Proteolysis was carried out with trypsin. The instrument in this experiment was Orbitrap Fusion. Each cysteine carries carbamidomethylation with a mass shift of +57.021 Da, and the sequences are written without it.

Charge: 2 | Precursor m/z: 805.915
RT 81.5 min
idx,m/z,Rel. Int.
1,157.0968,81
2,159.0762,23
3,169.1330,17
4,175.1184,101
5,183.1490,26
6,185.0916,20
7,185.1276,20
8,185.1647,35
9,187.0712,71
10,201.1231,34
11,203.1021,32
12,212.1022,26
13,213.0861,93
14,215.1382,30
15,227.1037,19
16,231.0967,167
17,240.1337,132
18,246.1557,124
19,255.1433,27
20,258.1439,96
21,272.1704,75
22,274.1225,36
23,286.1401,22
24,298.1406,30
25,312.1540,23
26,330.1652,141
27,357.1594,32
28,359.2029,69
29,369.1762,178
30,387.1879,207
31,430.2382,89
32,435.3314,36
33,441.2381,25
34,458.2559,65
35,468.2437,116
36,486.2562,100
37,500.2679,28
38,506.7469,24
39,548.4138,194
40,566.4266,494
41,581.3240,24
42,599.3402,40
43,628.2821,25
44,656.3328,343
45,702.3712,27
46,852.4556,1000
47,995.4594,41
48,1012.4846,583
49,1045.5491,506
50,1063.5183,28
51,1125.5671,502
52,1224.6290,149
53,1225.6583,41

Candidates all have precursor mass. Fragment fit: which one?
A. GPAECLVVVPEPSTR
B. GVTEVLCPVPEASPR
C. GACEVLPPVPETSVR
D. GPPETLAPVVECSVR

The answer is GVTEVLCPVPEASPR, option B.

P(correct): 0.99
Fragment ions:
157.0968	b2
159.0762	internal-AS
175.1184	y1
185.0916	internal-SP
201.1231	internal-VT
203.1021	internal-TE-CO
213.0861	internal-TE-H2O
227.1037	internal-PE
231.0967	internal-TE
240.1337	b3-H2O
255.1433	y2-NH3
258.1439	b3
272.1704	y2
274.1225	internal-LC
298.1406	internal-PEA
312.1540	internal-VTE-H2O
330.1652	internal-VTE
357.1594	internal-CPV
359.2029	y3
369.1762	b4-H2O
387.1879	b4
430.2382	y4
458.2559	a5
468.2437	b5-H2O
486.2562	b5
506.7469	y9 2+
581.3240	b6-H2O
599.3402	b6
656.3328	y6
852.4556	y8
995.4594	y9-NH3
1012.4846	y9
1125.5671	y10
1224.6290	y11